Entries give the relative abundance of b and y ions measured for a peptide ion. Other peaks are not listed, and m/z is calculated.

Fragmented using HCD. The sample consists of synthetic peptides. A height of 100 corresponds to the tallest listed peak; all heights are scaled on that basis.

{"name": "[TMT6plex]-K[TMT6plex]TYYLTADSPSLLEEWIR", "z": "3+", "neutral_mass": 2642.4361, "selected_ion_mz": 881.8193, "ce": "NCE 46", "mz": [175.12, 288.20, 294.22, 344.74, 426.27, 474.28, 507.80, 564.35, 587.43, 603.32, 614.87, 650.39, 688.48, 707.90, 732.37, 751.42, 845.45, 851.54, 1014.60, 1045.57, 1142.62, 1229.65], "intensity": [100, 14, 13, 49, 85, 29, 66, 28, 31, 22, 11, 8, 14, 27, 9, 8, 12, 22, 16, 12, 17, 15], "annotation": ["y1", "y2", "b1(2+)", "b2(2+)", "b3(2+)", "y3", "b4(2+)", "b5(2+)", "b1", "y4", "b6(2+)", "b7(2+)", "b2", "b8(2+)", "y5", "b9(2+)", "y6", "b3", "b4", "y8", "y9", "y10"]}

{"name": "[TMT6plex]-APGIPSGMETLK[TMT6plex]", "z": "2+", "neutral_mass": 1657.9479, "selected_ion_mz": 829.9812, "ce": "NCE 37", "mz": [301.21, 376.28, 398.26, 455.28, 489.36, 546.30, 568.37, 590.41, 602.84, 679.88, 719.45, 752.45, 809.47, 850.49, 907.51, 940.51, 994.54, 1069.55, 1091.60, 1170.60, 1261.70, 1283.69, 1358.76], "intensity": [100, 60, 5, 48, 21, 14, 51, 28, 1, 6, 15, 3, 3, 6, 12, 2, 11, 3, 76, 3, 3, 2, 27], "annotation": ["b1", "y1", "b2", "b3", "y2", "y8(2+)", "b4", "y3", "y9(2+)", "y11(2+)", "y4", "b6", "b7", "y5", "y6", "b8", "y7", "b9", "y8", "b10", "y10", "b11", "y11"]}

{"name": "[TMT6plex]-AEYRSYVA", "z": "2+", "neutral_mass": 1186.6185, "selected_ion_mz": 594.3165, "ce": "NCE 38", "mz": [189.12, 301.21, 375.21, 418.73, 430.25, 500.26, 549.79, 593.31, 595.32, 758.38, 887.43, 999.51], "intensity": [11, 12, 24, 13, 29, 17, 15, 13, 100, 21, 5, 1], "annotation": ["y2", "b1", "b4(2+)", "b5(2+)", "b2", "b6(2+)", "b7(2+)", "b3", "y5", "y6", "y7", "b6"]}

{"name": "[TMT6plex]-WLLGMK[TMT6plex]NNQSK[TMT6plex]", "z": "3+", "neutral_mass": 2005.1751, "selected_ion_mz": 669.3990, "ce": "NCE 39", "mz": [376.28, 416.25, 463.31, 529.33, 588.86, 591.37, 594.37, 642.42, 651.39, 654.38, 682.89, 699.44, 705.41, 708.42, 739.43, 772.44, 795.97, 815.96, 819.45, 830.48, 1364.77], "intensity": [83, 100, 36, 60, 16, 15, 14, 31, 9, 12, 48, 19, 16, 12, 27, 7, 40, 5, 18, 9, 4], "annotation": ["y1", "b1", "y2", "b2", "y6(2+)", "y3", "b6(2+)", "b3", "b7(2+)", "y7(2+)", "y8(2+)", "b4", "y4", "b8(2+)", "y9(2+)", "b9(2+)", "y10(2+)", "b10(2+)", "y5", "b5", "y8"]}

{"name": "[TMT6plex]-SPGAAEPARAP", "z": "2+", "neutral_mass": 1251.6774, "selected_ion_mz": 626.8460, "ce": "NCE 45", "mz": [116.07, 187.11, 317.20, 343.21, 414.25, 471.28, 511.30, 533.80, 542.31, 613.35, 640.34, 711.38, 742.39, 782.42, 839.45, 910.48, 936.49], "intensity": [30, 16, 97, 14, 17, 15, 100, 28, 49, 57, 5, 12, 81, 5, 32, 7, 60], "annotation": ["y1", "y2", "b1", "y3", "y4", "b3", "y5", "b9(2+)", "b4", "b5", "y6", "y7", "b6", "y8", "b7", "b8", "y10"]}

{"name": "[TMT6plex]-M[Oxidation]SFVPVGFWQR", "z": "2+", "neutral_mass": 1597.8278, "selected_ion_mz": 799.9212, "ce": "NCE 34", "mz": [175.12, 303.18, 377.21, 445.24, 464.24, 489.26, 611.31, 636.33, 693.35, 710.37, 792.42, 807.43, 889.47, 906.50, 963.52, 988.54, 1110.59, 1135.60, 1222.64, 1296.66], "intensity": [69, 8, 29, 2, 12, 7, 23, 3, 13, 54, 36, 1, 100, 6, 6, 18, 8, 25, 28, 1], "annotation": ["y1", "y2", "b1", "y7(2+)", "b2", "y3", "b3", "y4", "y5", "b4", "y6", "b5", "y7", "b6", "b7", "y8", "b8", "y9", "y10", "b9"]}

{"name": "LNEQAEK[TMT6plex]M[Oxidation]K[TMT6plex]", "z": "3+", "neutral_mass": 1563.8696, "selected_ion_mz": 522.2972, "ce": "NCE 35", "mz": [228.13, 262.16, 357.18, 376.28, 440.79, 485.24, 505.31, 523.31, 540.83, 604.86, 669.38, 726.40], "intensity": [32, 2, 18, 16, 35, 3, 56, 18, 100, 49, 66, 24], "annotation": ["b2", "y2(2+)", "b3", "y1", "y3(2+)", "b4", "y4(2+)", "y2", "y5(2+)", "y6(2+)", "y7(2+)", "y8(2+)"]}

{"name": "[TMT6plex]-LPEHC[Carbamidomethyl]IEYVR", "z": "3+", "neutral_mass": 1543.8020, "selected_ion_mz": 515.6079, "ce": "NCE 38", "mz": [175.12, 274.19, 343.25, 353.71, 433.72, 437.25, 440.31, 488.74, 554.79, 566.29, 569.35, 601.78, 679.38, 706.41, 839.41, 976.47], "intensity": [25, 3, 56, 37, 16, 19, 5, 9, 6, 34, 100, 3, 40, 16, 50, 4], "annotation": ["y1", "y2", "b1", "b4(2+)", "b5(2+)", "y3", "b2", "y7(2+)", "b7(2+)", "y4", "b3", "y9(2+)", "y5", "b4", "y6", "y7"]}